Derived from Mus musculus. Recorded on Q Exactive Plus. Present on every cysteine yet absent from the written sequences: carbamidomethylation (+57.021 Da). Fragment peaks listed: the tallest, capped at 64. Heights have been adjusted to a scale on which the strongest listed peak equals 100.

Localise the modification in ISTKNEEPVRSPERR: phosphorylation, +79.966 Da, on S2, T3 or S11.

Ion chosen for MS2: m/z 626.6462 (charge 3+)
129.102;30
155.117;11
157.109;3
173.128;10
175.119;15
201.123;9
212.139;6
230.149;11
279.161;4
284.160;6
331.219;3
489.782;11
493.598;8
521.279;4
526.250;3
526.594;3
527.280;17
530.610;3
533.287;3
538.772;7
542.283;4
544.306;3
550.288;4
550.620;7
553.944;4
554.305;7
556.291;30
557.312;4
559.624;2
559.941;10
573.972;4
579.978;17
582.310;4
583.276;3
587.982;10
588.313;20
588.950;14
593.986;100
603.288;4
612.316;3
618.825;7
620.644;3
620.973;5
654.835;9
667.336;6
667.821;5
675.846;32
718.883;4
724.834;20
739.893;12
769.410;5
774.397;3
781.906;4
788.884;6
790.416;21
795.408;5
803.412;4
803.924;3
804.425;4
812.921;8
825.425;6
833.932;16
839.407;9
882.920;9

S11 carries the modification: ISTKNEEPVRS(+79.97)PERR. S11, not T3, is consistent with y(8)^2 at 538.772, y(11)^2 at 724.834 and y(12)^2 at 788.884. A fit to b(2) at 201.123, y(11)^2 at 724.834 and y(13)^2 at 839.407 is obtained with S11 and not with S2.

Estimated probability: 99%
Fragment annotation:
- 157.109: y(1)-18
- 173.128: a(2)
- 175.119: y(1)
- 201.123: b(2)
- 212.139: internal TK-18
- 230.149: internal TK
- 279.161: y(4)^2
- 284.160: b(3)-18
- 331.219: y(2)
- 489.782: y(8)-98^2
- 526.250: y(12)^3
- 527.280: b(5)-17
- 538.772: y(8)^2
- 544.306: b(5)
- 554.305: y(9)-98^2
- 557.312: y(4)
- 559.941: y(13)^3
- 588.950: y(14)^3
- 593.986: precursor-98^3
- 603.288: y(9)^2
- 612.316: b(11)-98^2
- 618.825: y(10)-98^2
- 620.644: precursor-18^3
- 620.973: precursor-17^3
- 667.821: y(10)^2
- 675.846: y(11)-98^2
- 724.834: y(11)^2
- 739.893: y(12)-98^2
- 788.884: y(12)^2
- 790.416: y(13)-98^2
- 803.412: b(14)-98^2
- 803.924: b(14)-98^2 M+1
- 804.425: b(14)-98^2 M+2
- 833.932: y(14)-98^2
- 839.407: y(13)^2
- 882.920: y(14)^2